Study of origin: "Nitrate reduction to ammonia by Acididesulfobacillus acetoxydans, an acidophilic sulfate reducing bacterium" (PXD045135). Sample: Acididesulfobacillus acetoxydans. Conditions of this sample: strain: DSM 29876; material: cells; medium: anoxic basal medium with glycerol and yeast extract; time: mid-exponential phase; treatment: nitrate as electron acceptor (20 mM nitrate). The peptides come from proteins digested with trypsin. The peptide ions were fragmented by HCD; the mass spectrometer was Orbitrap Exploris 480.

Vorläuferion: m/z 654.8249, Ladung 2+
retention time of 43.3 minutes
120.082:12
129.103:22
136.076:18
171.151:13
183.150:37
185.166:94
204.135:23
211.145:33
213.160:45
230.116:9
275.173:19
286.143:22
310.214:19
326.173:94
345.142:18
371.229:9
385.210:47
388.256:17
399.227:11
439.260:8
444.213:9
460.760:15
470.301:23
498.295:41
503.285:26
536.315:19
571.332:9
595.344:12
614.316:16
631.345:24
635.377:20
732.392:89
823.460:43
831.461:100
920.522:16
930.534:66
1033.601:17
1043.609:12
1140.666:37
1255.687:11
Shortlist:
1. MANM(ox)LAGTDIQK, 80%
2. M(ox)ANMLAGTDIQK, 10%
Too few site-determining ions to place the modification firmly.
Species: Acididesulfobacillus acetoxydans
Explained peaks, taking the likeliest candidate: 129.103 y_1-H2O, 275.173 y_2, 371.229 y_3-NH3, 388.256 y_3, 503.285 y_4, 732.392 y_7
Another precursor seems to contribute: VIGDIPLDPLVVTQDLAGK [z=3] - 204.135 y_2, 213.160 b_2, 385.210 b_4, 498.295 b_5, 595.344 b_6, 631.345 y_6, 823.460 b_8, 831.461 y_8, 1043.609 y_10, 1140.666 y_11, 1255.687 y_12